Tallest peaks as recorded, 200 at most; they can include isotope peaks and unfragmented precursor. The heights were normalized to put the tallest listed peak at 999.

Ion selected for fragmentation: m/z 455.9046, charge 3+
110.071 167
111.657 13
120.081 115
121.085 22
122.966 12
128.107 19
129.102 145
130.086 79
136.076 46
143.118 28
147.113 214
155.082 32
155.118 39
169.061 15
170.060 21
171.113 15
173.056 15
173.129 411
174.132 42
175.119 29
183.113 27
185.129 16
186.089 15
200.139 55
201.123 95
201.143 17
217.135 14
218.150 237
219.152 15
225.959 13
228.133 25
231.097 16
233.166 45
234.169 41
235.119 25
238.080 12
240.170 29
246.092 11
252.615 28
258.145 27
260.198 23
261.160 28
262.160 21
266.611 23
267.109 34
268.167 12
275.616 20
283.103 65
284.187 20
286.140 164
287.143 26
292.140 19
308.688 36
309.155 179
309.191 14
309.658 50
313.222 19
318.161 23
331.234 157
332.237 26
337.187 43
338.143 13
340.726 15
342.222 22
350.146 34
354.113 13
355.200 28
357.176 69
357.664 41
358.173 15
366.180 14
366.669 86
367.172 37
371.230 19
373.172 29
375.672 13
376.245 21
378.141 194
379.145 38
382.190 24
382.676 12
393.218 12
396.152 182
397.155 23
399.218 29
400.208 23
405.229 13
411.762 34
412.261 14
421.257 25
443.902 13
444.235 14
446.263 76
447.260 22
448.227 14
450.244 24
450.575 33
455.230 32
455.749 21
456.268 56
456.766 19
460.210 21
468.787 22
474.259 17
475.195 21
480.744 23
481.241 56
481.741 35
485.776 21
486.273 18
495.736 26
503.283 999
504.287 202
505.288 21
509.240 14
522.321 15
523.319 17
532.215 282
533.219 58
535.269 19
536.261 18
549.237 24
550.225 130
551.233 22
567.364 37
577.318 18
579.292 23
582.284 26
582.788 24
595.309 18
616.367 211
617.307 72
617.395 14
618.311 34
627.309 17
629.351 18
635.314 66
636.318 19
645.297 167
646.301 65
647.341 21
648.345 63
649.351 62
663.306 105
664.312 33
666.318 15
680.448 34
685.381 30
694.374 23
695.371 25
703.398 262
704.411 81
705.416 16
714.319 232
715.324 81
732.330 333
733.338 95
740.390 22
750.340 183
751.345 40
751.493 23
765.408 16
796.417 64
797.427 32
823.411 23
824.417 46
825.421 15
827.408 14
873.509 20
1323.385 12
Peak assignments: 147.113 -> y1+, 218.150 -> y2+, 331.234 -> y3+, 446.263 -> y4+, 503.283 -> y5+, 616.367 -> y6+, 308.688 -> y6++, 703.398 -> y7+, 873.509 -> y9+, 485.776 -> y10++, 396.152 -> b3+, 550.225 -> b5+, 275.616 -> b5++, 663.306 -> b6+, 750.340 -> b7+, 375.672 -> b7++, 129.102 -> y1-H2O+, 130.086 -> y1-NH3+, 200.139 -> y2-H2O+, 201.123 -> y2-NH3+, 313.222 -> y3-H2O+, 685.381 -> y7-H2O+, 378.141 -> b3-H2O+, 475.195 -> b4-H2O+, 532.215 -> b5-H2O+, 266.611 -> b5-H2O++, 645.297 -> b6-H2O+, 732.330 -> b7-H2O+, 366.669 -> b7-H2O++, 509.240 -> b10-H2O++, 231.097 -> a2+, 635.314 -> a6+, 143.118 -> internal-GI-CO, 155.082 -> internal-PG, 171.113 -> internal-GI, 173.056 -> internal-GD, 185.129 -> internal-IA, 235.119 -> internal-HP, 258.145 -> internal-GIS, 267.109 -> internal-EH, 268.167 -> internal-PGI, 286.140 -> internal-IGD, 292.140 -> internal-HPG, 355.200 -> internal-PGIS, 357.176 -> internal-GDIA, 371.230 -> internal-GISI, 373.172 -> internal-SIGD, 110.071 -> imm H, 201.143 -> y2-H2O+ isotope, 219.152 -> y2+ isotope, 287.143 -> internal-IGD isotope, 309.191 -> y6++ isotope, 332.237 -> y3+ isotope, 367.172 -> b7-H2O++ isotope, 379.145 -> b3-H2O+ isotope, 397.155 -> b3+ isotope, 504.287 -> y5+ isotope, 505.288 -> y5+ 2nd isotope, 533.219 -> b5-H2O+ isotope, 551.233 -> b5+ isotope, 636.318 -> a6+ isotope, 646.301 -> b6-H2O+ isotope, 664.312 -> b6+ isotope, 733.338 -> b7-H2O+ isotope, 751.345 -> b7+ isotope
Peptide: EEHPGISIGDIAK
Confidence: secure, 99%
Also possible: none in contention
Monoisotopic mass: 1364.6936 Da
Share of listed intensity explained: 62%

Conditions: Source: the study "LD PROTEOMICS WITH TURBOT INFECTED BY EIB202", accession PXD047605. The sample originates from Scophthalmus maximus. The sample: material: liver lipid droplets; time: 48 hours post-injection; treatment: PBS injection (control). The digesting enzyme was trypsin. Which instrument and fragmentation? Q Exactive HF and HCD.